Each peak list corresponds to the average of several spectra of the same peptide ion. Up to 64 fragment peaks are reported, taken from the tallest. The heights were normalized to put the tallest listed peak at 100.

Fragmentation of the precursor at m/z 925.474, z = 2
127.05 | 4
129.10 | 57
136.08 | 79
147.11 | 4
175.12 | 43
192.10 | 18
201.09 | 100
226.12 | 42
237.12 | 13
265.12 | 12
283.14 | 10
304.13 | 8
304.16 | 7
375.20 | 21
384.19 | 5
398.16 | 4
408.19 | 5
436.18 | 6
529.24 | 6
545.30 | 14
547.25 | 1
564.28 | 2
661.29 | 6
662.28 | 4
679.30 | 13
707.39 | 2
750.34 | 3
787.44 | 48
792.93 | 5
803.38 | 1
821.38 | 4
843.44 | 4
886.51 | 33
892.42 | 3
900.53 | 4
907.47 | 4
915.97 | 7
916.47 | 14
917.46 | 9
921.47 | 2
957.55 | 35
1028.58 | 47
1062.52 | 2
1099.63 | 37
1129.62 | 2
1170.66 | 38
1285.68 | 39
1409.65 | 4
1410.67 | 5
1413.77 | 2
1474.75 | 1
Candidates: {"YTGNKDAAAAVGK[Carboxymethyl]AVAER": "very strong"}
Formula: C78H128N24O28; Monoisotopic mass: 1848.9330 Da; Matched intensity: 31%; Cleavages seen: 12 of 17; Species: Escherichia coli; Stretches of unproven order: Y1-T2, G3-N4, A10-V11, G12-K13, A14-V15
Labelled peaks: imm. Y at 136.08, y1 at 175.12, a2 at 237.12, b2 at 265.12, b3-H2O at 304.13, y2 at 304.16, y3 at 375.20, a4 at 408.19, b4 at 436.18, y5 at 545.30, b5-NH3 at 547.25, b5 at 564.28, b6-H2O at 661.29, b6-NH3 at 662.28, b6 at 679.30, b7 at 750.34, b8-H2O at 803.38, b8 at 821.38, b9 at 892.42, precursor-H2O^2+ at 916.47, b11 at 1062.52

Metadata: Organism(s): Escherichia coli. Peptides were fragmented with HCD.